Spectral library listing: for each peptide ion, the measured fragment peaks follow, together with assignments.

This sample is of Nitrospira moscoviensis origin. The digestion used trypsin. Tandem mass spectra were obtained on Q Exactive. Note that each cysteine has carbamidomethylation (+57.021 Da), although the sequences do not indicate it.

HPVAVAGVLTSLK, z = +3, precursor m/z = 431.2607
[91.06:112]
[92.92:107]
[96.94:148]
[98.98:999]
[110.07:224] <Imm-H>
[111.12:289]
[120.08:565]
[123.12:82]
[129.10:266] <y1-H2O>
[130.06:125]
[133.09:247]
[159.09:141]
[167.05:158]
[169.05:121]
[205.99:81]
[208.95:362]
[210.95:160]
[216.12:97] <y4-NH3++>
[235.12:168] <b2>
[248.03:143]
[288.99:95]
[301.04:85]
[316.18:92] <b3-H2O>
[320.92:98]
[327.20:127]
[340.80:313]
[344.97:453]
[359.03:157]
[361.02:714]
[367.23:88]
[405.22:156] <b4>
[448.27:202] <y4>
[504.29:134] <b5>
[561.36:202] <y5>
[579.72:98]
[632.34:132] <b7>
[633.35:187]
Confidence: confident

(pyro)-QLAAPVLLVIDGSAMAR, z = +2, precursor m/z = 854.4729
[120.08:107]
[120.63:68]
[129.10:109]
[138.92:83]
[153.58:87]
[155.07:92]
[169.13:999]
[175.12:273] <y1>
[185.34:96]
[197.13:502] <a2>
[209.05:87]
[221.43:106]
[268.17:151] <a3>
[296.16:674] <b3>
[301.03:77]
[310.21:673] <int PVL>
[315.76:78]
[339.20:126] <a4>
[354.22:79]
[367.20:494] <b4>
[423.30:260] <int PVLL>
[464.25:121] <b5>
[522.36:103] <int PVLLV>
[535.32:227] <a6>
[563.32:330] <b6>
[592.28:793] <y6>
[676.41:108]
[707.31:367] <y7>
[820.39:498] <y8>
[826.57:96]
[919.46:643] <y9>
[1032.54:346] <y10>
[1145.64:493] <y11>
[1252.82:84]
[1341.73:384] <y13>
[1683.05:94]
[1711.86:95]
Confidence: confident